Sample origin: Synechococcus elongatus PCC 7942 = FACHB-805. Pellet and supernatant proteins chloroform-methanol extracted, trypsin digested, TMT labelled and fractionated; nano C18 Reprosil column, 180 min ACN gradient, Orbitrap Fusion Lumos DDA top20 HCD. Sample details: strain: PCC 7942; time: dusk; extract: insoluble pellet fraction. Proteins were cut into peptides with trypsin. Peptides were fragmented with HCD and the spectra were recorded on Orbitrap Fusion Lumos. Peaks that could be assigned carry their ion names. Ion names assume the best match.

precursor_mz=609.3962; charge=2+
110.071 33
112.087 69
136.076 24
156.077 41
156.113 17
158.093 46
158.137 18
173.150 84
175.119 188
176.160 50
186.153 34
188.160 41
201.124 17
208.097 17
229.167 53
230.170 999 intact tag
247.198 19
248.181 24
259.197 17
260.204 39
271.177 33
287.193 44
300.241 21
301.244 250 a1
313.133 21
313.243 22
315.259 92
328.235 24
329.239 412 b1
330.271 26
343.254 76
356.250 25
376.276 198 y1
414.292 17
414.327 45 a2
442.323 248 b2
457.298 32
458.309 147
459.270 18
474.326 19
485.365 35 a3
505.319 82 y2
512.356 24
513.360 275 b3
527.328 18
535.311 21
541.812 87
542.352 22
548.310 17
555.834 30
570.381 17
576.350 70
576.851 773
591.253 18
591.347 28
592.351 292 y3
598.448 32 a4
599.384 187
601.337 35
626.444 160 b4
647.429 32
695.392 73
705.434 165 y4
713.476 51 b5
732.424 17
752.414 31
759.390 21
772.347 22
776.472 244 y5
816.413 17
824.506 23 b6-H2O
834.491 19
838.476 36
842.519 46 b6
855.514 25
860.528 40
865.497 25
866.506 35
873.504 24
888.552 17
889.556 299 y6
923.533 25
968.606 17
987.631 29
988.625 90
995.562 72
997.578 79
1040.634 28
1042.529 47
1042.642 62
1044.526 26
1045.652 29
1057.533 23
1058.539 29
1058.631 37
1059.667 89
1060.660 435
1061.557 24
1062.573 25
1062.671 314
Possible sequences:
1. (tmt)-VLAISEK(tmt): secure
Modified residues: a TMT 6/10/11-plex tag on the N-terminus and a TMT 6/10/11-plex tag on K7 | Precursor error: -1.5 ppm | Intensity explained: 45% | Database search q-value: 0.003 | Protein's organism: Synechococcus elongatus | Neutral mass: 1216.778 Da | Cleavage: one end was not made by the enzyme | Order not fixed by the main ion series: none